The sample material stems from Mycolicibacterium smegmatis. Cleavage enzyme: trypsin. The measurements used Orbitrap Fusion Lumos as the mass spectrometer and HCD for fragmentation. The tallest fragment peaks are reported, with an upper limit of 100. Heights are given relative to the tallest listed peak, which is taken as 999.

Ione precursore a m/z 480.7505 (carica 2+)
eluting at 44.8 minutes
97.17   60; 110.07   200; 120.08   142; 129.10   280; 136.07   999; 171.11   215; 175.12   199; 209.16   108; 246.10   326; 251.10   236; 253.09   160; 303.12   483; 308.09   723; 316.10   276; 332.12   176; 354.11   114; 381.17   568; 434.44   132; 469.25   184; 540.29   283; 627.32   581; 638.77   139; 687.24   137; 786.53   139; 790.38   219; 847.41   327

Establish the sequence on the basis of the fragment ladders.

In neutral form, the 2+ precursor at m/z 480.7505 has a mass of 959.486 Da.

The y ions, taken from the C-terminus, build up from water plus a proton (19.018):
y1 175.12: +156.10 = R
y3 469.25: +294.13 = a mass that would fit F + F
y4 540.29: +71.04 = A
y5 627.32: +87.03 = S
y6 790.38: +163.06 = Y
y7 847.41: +57.03 = G
MH+ - last y ion: 113.08 = L/I

Together the steps give LGYSA{294.13}R, with each open stretch written as its mass. Leu and Ile weigh the same, so both are written L.

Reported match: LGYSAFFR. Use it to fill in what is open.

294.13 Da is FF, whose residues add up to 294.137.
Calculated mass 959.487 Da; observed 959.486 Da.

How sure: 0.99
Marked peaks:
mz,ion
136.07,imm. Y
627.32,y5
847.41,y7
540.29,y4
251.10,int. YS
790.38,y6
171.11,b2
175.12,y1
469.25,y3
120.08,imm. F